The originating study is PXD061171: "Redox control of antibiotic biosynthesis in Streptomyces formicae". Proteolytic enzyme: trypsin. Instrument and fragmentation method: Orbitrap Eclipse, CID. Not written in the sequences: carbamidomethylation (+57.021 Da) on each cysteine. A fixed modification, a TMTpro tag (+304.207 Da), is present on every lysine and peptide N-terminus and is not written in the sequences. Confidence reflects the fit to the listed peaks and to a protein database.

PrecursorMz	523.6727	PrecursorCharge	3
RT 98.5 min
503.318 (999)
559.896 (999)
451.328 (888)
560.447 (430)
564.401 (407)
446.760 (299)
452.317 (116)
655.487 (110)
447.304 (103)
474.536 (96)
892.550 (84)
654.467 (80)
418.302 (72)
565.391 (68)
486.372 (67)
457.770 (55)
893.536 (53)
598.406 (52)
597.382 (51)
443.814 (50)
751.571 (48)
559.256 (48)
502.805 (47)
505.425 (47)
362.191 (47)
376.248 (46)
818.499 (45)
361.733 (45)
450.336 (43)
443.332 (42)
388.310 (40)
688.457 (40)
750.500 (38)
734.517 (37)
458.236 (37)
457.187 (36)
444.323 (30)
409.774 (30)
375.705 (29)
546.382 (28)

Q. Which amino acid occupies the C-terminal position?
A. Lysine, i.e. K.

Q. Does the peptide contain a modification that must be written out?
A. No reportable modification.

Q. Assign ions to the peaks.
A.
ion	m/z
b1	376.248
y1	451.328
y2	564.401
y8 2+	597.382
b4	688.457
y4	734.517
b5-NH3	818.499
b6	892.550

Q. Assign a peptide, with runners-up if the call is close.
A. AQALFGLLK
Conf.: 0.99
Other contenders: -

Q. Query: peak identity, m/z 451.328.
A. mz=451.328; ion=y1; description=the last residue (K), charge 1+